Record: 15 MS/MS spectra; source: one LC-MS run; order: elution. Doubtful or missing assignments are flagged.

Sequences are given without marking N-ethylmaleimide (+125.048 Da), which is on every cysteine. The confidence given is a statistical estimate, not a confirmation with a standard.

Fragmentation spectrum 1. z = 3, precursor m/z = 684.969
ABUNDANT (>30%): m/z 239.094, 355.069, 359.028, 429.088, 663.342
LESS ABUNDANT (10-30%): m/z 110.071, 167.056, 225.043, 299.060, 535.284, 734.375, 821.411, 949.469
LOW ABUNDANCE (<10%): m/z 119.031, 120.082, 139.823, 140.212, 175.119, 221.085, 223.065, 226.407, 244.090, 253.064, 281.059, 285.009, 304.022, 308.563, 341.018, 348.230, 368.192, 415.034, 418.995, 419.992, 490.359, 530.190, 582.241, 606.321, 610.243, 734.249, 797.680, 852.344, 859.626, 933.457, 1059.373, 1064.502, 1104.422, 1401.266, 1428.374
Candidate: CPFHQGGHDQSAGAGTTTR (secure)
Mods: only the fixed ones
Theoretical neutral mass: 2051.8868 Da
Share of listed intensity explained: 30%
Backbone bonds with an ion: 10 of 18
Neutral mass: 2051.885 Da
Fragment matches:
m/z 175.119: y1
m/z 535.284: y5
m/z 606.321: y6
m/z 663.342: y7
m/z 734.375: y8
m/z 821.411: y9
m/z 949.469: y10
m/z 1064.502: y11
m/z 610.243: b4
m/z 852.344: b7
m/z 1104.422: b9
m/z 110.071: imm. H
m/z 120.082: imm. F

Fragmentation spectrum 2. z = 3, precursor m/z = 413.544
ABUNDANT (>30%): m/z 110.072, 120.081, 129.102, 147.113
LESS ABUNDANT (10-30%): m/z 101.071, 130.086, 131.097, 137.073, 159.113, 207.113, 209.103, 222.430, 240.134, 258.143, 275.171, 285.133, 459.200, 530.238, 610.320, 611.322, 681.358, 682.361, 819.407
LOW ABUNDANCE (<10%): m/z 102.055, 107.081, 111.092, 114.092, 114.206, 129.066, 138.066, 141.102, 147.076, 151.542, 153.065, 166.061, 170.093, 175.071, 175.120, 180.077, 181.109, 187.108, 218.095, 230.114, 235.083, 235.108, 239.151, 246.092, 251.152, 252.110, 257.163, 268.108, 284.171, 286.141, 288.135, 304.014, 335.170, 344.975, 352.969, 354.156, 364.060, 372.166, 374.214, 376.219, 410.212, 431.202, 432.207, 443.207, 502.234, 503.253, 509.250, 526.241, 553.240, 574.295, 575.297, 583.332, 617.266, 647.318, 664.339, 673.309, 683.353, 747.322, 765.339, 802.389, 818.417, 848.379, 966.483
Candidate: VSSFHASFTQK (secure)
Mods: none
Theoretical neutral mass: 1237.6091 Da
Share of listed intensity explained: 63%
Backbone bonds with an ion: 7 of 10
Neutral mass: 1237.610 Da
Fragment matches:
m/z 147.113: y1
m/z 275.171: y2
m/z 376.219: y3
m/z 610.320: y5
m/z 681.358: y6
m/z 818.417: y7
m/z 187.108: b2
m/z 432.207: b8++
m/z 129.102: y1-H2O
m/z 130.086: y1-NH3
m/z 257.163: y2-H2O
m/z 258.143: y2-NH3
m/z 159.113: a2
m/z 147.076: int. SS-CO
m/z 175.071: int. SS
m/z 181.109: int. HA-CO
m/z 207.113: int. SF-CO
m/z 209.103: int. HA
m/z 230.114: int. TQ
m/z 235.108: int. SF
m/z 285.133: int. FH
m/z 354.156: int. SFH-H2O
m/z 372.166: int. SFH
m/z 443.207: int. SFHA
m/z 459.200: int. SSFH
m/z 101.071: imm. Q
m/z 110.072: imm. H
m/z 120.081: imm. F

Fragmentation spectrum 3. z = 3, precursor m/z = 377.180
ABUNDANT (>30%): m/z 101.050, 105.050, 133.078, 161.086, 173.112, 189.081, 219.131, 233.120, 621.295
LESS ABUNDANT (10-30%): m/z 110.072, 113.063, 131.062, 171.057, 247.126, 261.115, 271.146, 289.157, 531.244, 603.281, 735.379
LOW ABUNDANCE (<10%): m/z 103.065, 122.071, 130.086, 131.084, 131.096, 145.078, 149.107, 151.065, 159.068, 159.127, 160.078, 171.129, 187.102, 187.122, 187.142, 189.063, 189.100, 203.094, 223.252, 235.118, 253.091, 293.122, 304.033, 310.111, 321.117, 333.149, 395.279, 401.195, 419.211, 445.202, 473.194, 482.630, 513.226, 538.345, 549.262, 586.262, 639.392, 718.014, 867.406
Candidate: unassigned
Neutral mass: 1128.518 Da

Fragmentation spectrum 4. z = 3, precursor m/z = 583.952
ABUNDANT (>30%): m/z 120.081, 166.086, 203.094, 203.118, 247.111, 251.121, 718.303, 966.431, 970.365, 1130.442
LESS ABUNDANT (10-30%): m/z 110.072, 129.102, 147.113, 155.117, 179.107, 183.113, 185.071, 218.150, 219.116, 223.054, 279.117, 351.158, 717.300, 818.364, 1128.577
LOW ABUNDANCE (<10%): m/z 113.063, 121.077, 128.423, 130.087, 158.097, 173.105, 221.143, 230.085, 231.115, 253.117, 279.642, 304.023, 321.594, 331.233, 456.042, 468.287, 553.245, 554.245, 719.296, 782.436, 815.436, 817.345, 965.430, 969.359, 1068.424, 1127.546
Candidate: FMVM[+15.9949]VSSNGGQQHIAK (probable)
Mods: oxidation on M4
Theoretical neutral mass: 1748.8338 Da
Share of listed intensity explained: 24%
Backbone bonds with an ion: 4 of 15
Neutral mass: 1748.834 Da
Fragment matches:
m/z 147.113: y1
m/z 218.150: y2
m/z 331.233: y3
m/z 279.117: b2
m/z 129.102: y1-H2O
m/z 130.087: y1-NH3
m/z 251.121: a2
m/z 110.072: imm. H
m/z 120.081: imm. F

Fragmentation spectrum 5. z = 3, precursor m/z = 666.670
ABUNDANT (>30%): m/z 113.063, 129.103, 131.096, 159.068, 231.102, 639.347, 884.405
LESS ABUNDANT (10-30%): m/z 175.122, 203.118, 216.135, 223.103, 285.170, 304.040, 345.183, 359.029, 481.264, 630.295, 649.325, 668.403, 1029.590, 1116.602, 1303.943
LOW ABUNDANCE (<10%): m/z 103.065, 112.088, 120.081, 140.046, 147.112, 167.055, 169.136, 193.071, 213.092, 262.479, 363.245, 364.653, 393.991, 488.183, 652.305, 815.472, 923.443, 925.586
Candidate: unidentified
Neutral mass: 1996.988 Da

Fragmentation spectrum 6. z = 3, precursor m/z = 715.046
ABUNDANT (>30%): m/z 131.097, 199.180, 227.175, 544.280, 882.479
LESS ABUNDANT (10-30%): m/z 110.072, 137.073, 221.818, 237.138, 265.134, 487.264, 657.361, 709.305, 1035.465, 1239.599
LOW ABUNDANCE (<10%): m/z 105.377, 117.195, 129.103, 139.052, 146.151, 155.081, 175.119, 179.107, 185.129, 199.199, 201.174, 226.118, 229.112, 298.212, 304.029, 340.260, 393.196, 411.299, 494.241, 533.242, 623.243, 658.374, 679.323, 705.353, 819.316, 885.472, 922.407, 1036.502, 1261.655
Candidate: IIIAIDAGHGGQDPGAIGPGGTR (probable)
Mods: none
Theoretical neutral mass: 2142.1182 Da
Share of listed intensity explained: 60%
Backbone bonds with an ion: 9 of 22
Neutral mass: 2142.116 Da
Fragment matches:
m/z 175.119: y1
m/z 487.264: y5
m/z 544.280: y6
m/z 657.361: y7
m/z 882.479: y10
m/z 1239.599: y14
m/z 227.175: b2
m/z 340.260: b3
m/z 411.299: b4
m/z 1261.655: b13
m/z 199.180: a2
m/z 155.081: int. PG
m/z 185.129: int. IA
m/z 226.118: int. PGA
m/z 298.212: int. IIA
m/z 110.072: imm. H

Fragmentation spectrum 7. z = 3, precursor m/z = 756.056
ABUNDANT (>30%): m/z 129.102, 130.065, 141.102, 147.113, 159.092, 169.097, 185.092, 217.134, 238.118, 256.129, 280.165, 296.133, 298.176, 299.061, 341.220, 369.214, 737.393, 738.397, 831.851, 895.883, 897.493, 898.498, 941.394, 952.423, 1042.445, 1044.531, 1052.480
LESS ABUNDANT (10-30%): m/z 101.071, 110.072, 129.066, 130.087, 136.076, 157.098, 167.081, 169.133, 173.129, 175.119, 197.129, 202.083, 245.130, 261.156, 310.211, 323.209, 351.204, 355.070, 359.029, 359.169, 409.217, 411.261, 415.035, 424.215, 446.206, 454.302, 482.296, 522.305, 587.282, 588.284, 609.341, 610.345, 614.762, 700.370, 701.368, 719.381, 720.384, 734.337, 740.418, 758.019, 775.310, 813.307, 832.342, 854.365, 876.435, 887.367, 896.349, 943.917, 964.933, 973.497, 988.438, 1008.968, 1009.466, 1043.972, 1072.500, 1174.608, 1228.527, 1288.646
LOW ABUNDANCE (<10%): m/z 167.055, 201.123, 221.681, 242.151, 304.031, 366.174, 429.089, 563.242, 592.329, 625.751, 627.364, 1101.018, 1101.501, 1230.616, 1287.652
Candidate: TGHLLSQPFNSSTPVLYYNK (probable)
Mods: none
Theoretical neutral mass: 2265.1430 Da
Share of listed intensity explained: 16%
Backbone bonds with an ion: 10 of 19
Neutral mass: 2265.146 Da
Fragment matches:
m/z 147.113: y1
m/z 261.156: y2
m/z 424.215: y3
m/z 587.282: y4
m/z 700.370: y5
m/z 296.133: b3
m/z 409.217: b4
m/z 522.305: b5
m/z 609.341: b6
m/z 737.393: b7
m/z 129.102: y1-H2O
m/z 130.087: y1-NH3
m/z 719.381: b7-H2O
m/z 101.071: imm. Q
m/z 110.072: imm. H
m/z 136.076: imm. Y

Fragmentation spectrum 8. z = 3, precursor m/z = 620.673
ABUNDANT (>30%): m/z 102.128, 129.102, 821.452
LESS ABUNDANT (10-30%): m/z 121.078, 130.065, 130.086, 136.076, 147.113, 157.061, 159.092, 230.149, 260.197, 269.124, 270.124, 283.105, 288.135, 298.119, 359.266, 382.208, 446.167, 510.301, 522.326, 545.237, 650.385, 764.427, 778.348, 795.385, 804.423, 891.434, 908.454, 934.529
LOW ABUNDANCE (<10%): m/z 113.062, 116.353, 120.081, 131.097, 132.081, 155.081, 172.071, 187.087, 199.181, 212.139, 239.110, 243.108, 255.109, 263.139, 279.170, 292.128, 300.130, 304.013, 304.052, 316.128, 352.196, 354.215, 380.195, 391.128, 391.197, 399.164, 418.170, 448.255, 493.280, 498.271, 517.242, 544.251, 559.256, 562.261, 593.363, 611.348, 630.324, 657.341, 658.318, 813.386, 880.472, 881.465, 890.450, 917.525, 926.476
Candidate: EWTKPGNLIGNGAYVLK (secure)
Mods: none
Theoretical neutral mass: 1858.9941 Da
Share of listed intensity explained: 59%
Backbone bonds with an ion: 11 of 16
Neutral mass: 1858.997 Da
Fragment matches:
m/z 147.113: y1
m/z 260.197: y2
m/z 359.266: y3
m/z 522.326: y4
m/z 593.363: y5
m/z 650.385: y6
m/z 764.427: y7
m/z 821.452: y8
m/z 934.529: y9
m/z 316.128: b2
m/z 813.386: b7
m/z 926.476: b8
m/z 129.102: y1-H2O
m/z 130.086: y1-NH3
m/z 804.423: y8-NH3
m/z 298.119: b2-H2O
m/z 399.164: b3-H2O
m/z 795.385: b7-H2O
m/z 908.454: b8-H2O
m/z 288.135: a2
m/z 155.081: int. PG
m/z 172.071: int. GN
m/z 212.139: int. TK-H2O
m/z 230.149: int. TK
m/z 243.108: int. NGA
m/z 263.139: int. YV
m/z 269.124: int. PGN
m/z 292.128: int. GAY
m/z 300.130: int. GNGA
m/z 382.208: int. PGNL
m/z 391.197: int. GAYV
m/z 136.076: imm. Y
m/z 159.092: imm. W

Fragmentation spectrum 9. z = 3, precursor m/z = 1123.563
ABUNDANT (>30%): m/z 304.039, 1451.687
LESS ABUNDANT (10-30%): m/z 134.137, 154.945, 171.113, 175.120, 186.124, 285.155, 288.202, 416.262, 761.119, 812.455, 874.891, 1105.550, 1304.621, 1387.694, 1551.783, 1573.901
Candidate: GLNVM[+15.9949]QNLLTAHPDVQAVFAQNDEM[+15.9949]ALGALR (probable)
Mods: oxidation on M5 and oxidation on M25
Theoretical neutral mass: 3367.6653 Da
Share of listed intensity explained: 48%
Backbone bonds with an ion: 8 of 30
Neutral mass: 3367.667 Da
Fragment matches:
m/z 175.120: y1
m/z 288.202: y2
m/z 416.262: y4
m/z 1105.550: y10
m/z 1304.621: y12
m/z 1451.687: y13
m/z 171.113: b2
m/z 285.155: b3
m/z 1387.694: b13-H2O

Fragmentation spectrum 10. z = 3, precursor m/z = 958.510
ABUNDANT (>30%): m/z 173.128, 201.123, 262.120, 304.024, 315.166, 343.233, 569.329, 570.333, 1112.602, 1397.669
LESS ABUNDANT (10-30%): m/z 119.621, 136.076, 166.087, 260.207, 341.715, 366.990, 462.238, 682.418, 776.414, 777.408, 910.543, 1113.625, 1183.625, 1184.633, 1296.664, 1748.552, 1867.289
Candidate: SLNFATSDNRPLYVIASDGGLLPEPVK (uncertain)
Neutral mass: 2872.508 Da
Fragment matches:
m/z 343.233: y3
m/z 569.329: y5
m/z 682.418: y6
m/z 201.123: b2
m/z 315.166: b3
m/z 462.238: b4
m/z 173.128: a2
m/z 262.120: int. NF
m/z 136.076: imm. Y

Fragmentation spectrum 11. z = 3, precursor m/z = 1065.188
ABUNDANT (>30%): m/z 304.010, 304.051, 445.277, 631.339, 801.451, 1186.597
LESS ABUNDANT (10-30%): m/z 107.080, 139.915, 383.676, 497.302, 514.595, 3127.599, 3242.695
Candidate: VAVVGAMSGPVAQYGDQEFTGAEQAVADINAK (uncertain)
Neutral mass: 3192.542 Da
Fragment matches:
m/z 445.277: y4
m/z 631.339: y6
m/z 801.451: y8
m/z 1186.597: y12
m/z 497.302: b6

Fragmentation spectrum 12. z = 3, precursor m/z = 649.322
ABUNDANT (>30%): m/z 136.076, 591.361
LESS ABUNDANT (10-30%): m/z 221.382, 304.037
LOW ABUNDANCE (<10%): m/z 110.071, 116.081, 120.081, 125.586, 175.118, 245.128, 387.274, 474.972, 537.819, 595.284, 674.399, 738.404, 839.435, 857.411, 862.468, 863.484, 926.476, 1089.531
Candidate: LPNNSSPFYSTM[+15.9949]GFLVR (probable)
Mods: oxidation on M12
Theoretical neutral mass: 1944.9404 Da
Share of listed intensity explained: 76%
Backbone bonds with an ion: 7 of 16
Neutral mass: 1944.944 Da
Fragment matches:
m/z 175.118: y1
m/z 387.274: y3
m/z 591.361: y5
m/z 738.404: y6
m/z 839.435: y7
m/z 926.476: y8
m/z 1089.531: y9
m/z 857.411: b8
m/z 674.399: y6-CH4SO
m/z 595.284: b6-H2O
m/z 245.128: int. PF
m/z 120.081: imm. F
m/z 136.076: imm. Y

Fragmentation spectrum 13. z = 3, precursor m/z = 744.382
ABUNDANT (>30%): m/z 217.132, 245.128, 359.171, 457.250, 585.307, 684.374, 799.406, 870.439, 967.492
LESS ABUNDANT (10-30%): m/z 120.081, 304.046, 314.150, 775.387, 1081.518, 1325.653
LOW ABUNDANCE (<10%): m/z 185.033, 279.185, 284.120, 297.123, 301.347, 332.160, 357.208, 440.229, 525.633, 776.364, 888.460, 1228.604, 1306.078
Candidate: QSPFSFVLPFNPADVQPNAR (probable)
Mods: none
Theoretical neutral mass: 2230.1171 Da
Share of listed intensity explained: 81%
Backbone bonds with an ion: 8 of 19
Neutral mass: 2230.124 Da
Fragment matches:
m/z 457.250: y4
m/z 585.307: y5
m/z 684.374: y6
m/z 799.406: y7
m/z 870.439: y8
m/z 967.492: y9
m/z 1228.604: y11
m/z 1325.653: y12
m/z 776.364: b7-NH3
m/z 888.460: b8-H2O
m/z 217.132: int. PF-CO
m/z 245.128: int. PF
m/z 314.150: int. SPF-H2O
m/z 332.160: int. SPF
m/z 359.171: int. PFN
m/z 120.081: imm. F

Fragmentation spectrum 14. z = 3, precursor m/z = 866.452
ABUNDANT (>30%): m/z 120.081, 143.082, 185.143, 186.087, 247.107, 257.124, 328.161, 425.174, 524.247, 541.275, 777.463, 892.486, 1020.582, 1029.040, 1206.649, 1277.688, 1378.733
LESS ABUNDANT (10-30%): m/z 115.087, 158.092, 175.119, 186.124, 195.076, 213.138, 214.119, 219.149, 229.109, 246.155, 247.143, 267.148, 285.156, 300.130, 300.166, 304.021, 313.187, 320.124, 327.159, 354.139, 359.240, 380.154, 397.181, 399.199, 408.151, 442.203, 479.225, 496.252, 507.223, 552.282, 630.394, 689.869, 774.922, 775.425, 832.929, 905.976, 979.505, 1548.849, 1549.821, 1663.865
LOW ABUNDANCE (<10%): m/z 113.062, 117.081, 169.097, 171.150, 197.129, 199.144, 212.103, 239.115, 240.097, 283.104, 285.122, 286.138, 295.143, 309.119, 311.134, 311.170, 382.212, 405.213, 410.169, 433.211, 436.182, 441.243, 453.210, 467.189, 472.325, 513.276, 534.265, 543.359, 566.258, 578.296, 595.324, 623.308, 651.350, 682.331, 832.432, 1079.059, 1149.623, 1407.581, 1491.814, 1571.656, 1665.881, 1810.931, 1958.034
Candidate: AANANVVFFDGITAGEKDFSALIAR (secure)
Mods: none
Theoretical neutral mass: 2596.3286 Da
Share of listed intensity explained: 74%
Backbone bonds with an ion: 23 of 24
Neutral mass: 2596.334 Da
Fragment matches:
m/z 175.119: y1
m/z 246.155: y2
m/z 359.240: y3
m/z 472.325: y4
m/z 543.359: y5
m/z 630.394: y6
m/z 777.463: y7
m/z 892.486: y8
m/z 1020.582: y9
m/z 1149.623: y10
m/z 1206.649: y11
m/z 1277.688: y12
m/z 1378.733: y13
m/z 689.869: y13++
m/z 1491.814: y14
m/z 1548.849: y15
m/z 774.922: y15++
m/z 1663.865: y16
m/z 832.432: y16++
m/z 1810.931: y17
m/z 905.976: y17++
m/z 979.505: y18++
m/z 1029.040: y19++
m/z 143.082: b2
m/z 257.124: b3
m/z 328.161: b4
m/z 442.203: b5
m/z 541.275: b6
m/z 158.092: y1-NH3
m/z 239.115: b3-H2O
m/z 240.097: b3-NH3
m/z 311.134: b4-NH3
m/z 425.174: b5-NH3
m/z 524.247: b6-NH3
m/z 623.308: b7-NH3
m/z 115.087: a2
m/z 300.166: a4
m/z 513.276: a6
m/z 171.150: int. VV-CO
m/z 186.087: int. AN
m/z 186.124: int. NV-CO
m/z 199.144: int. VV
m/z 214.119: int. NV
m/z 219.149: int. VF-CO
m/z 247.143: int. VF
m/z 267.148: int. FF-CO
m/z 285.156: int. ANV
m/z 286.138: int. DGI
m/z 295.143: int. FF
m/z 300.130: int. NAN
m/z 313.187: int. NVV
m/z 320.124: int. FDG
m/z 399.199: int. NANV
m/z 410.169: int. FFD
m/z 433.211: int. FDGI
m/z 467.189: int. FFDG
m/z 120.081: imm. F
m/z 775.425: y15++ 13C

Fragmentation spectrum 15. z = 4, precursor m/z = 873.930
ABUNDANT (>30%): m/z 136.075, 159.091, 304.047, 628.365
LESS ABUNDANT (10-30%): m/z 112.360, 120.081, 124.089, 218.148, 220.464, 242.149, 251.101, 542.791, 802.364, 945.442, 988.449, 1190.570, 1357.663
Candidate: QDPSGAFVWTTYAALQSLQAGLNQSDDPAEIAK (uncertain)
Neutral mass: 3491.691 Da
Fragment matches:
m/z 218.148: y2
m/z 628.365: y6
m/z 945.442: y9
m/z 1357.663: y13
m/z 802.364: b8
m/z 988.449: b9
m/z 1190.570: b11
m/z 242.149: int. LQ
m/z 120.081: imm. F
m/z 136.075: imm. Y
m/z 159.091: imm. W

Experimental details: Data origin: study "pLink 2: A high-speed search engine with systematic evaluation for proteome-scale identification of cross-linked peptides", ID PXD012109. Organism of origin: Escherichia coli. Benchmarking study for the cross-linked peptide search engine pLink 2 using 15N metabolically labeled datasets. This run belongs to the E. coli disulfide (SS) dataset: periplasmic proteins from unlabeled and 15N-labeled E. coli cells mixed 1:1, used to evaluate identification precision of native disulfide cross-links. Experimental condition: material: periplasmic proteins; medium: M9 medium; mixed: unlabeled and 15N-labeled cells; fraction: 7. Protease used: trypsin. Recorded with HCD fragmentation (instrument: Q Exactive).